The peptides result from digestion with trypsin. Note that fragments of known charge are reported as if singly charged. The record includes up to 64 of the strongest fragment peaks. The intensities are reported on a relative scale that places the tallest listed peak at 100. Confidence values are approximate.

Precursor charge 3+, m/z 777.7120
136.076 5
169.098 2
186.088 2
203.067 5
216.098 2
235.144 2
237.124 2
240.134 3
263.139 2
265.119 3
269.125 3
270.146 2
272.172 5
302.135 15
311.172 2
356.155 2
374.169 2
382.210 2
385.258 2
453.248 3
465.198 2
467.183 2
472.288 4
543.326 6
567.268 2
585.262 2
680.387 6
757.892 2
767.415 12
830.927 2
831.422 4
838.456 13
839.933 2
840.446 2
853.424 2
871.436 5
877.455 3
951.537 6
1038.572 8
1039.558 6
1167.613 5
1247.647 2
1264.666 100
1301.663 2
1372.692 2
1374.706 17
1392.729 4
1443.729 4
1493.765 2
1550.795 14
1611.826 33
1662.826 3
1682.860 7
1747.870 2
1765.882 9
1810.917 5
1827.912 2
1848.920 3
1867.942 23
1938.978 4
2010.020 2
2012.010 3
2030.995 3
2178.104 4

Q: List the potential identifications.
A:
- SDVYTSQGTQPESLASHASLPR, probability 99%

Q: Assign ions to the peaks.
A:
272.172 → y2
385.258 → y3
472.288 → y4
543.326 → y5
680.387 → y6
767.415 → y7
838.456 → y8
951.537 → y9
1038.572 → y10
1167.613 → y11
1264.666 → y12
1392.729 → y13
1493.765 → y14
1550.795 → y15
839.933 → y16++
1765.882 → y17
203.067 → b2
302.135 → b3
465.198 → b4
1247.647 → y12-NH3
1374.706 → y13-H2O
830.927 → y16-H2O++
831.422 → y16-NH3++
1747.870 → y17-H2O
1848.920 → y18-H2O
186.088 → QG internal
216.098 → SQ internal
235.144 → VY-CO internal
237.124 → YT-CO internal
263.139 → VY internal
265.119 → YT internal
374.169 → TSQG internal
136.076 → immonium Y

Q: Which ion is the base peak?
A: mz=1264.666; ion=y12; description=the last 12 residues (PESLASHASLPR), charge 1+

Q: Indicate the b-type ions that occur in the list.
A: b2, b3 and b4.

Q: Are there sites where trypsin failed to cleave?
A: Count: 0.

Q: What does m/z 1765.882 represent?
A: The ion at m/z 1765.882 is y17, corresponding to the last 17 residues (SQGTQPESLASHASLPR), charge 1+.